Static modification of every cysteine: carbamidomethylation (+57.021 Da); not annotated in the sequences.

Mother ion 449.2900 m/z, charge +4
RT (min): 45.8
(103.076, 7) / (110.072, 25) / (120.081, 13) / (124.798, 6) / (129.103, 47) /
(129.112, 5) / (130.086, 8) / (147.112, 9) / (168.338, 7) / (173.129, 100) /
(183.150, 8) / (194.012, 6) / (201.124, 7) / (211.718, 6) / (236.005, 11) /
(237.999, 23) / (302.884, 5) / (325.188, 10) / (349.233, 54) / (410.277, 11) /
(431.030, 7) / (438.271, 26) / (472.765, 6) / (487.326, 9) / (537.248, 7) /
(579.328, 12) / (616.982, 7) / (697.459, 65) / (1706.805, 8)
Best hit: not identified

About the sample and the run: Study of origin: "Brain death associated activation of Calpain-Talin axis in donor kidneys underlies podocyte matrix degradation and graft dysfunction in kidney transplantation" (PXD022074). This one is from Homo sapiens. Sample details: run type: fraction series; material: kidney cortex biopsy, pooled; fraction: gel slice 20. The proteins had been digested by trypsin. Which instrument? Q Exactive HF.